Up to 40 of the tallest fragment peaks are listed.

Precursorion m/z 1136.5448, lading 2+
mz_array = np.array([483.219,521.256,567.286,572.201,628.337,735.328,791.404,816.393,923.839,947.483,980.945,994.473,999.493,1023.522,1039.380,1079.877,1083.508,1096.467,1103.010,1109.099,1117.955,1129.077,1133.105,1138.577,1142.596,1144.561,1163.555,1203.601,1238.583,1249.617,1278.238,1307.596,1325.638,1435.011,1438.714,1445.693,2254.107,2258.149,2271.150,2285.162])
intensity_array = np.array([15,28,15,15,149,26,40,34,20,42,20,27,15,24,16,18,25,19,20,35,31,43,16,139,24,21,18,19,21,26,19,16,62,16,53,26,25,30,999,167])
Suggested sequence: (+57.02)-DLYANTVLSGGTTMYPGIADR
Confidence: 30%
Next best: none of these (prob. 70%)
Precursor neutral mass: 2271.075 Da
Fragment annotation: 628.337 = y6 | 735.328 = b6 | 791.404 = y7 | 816.393 = b7-H2O | 947.483 = b8 | 1163.555 = y11-H2O | 1238.583 = y12 | 1249.617 = b12 | 1307.596 = y13-H2O | 1325.638 = y13 | 1438.714 = y14

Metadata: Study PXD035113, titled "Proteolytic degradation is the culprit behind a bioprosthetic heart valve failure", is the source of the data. Sample origin: Homo sapiens. Leaflet tissue homogenised in T-PER with protease inhibitors, acetone precipitation, urea, DTT/iodoacetamide, trypsin digestion, C18 ZipTip desalting; nanoUHPLC C18 (Bruker Fifteen column), timsTOF Pro DDA-PASEF, positive mode. Proteolysis was carried out with trypsin.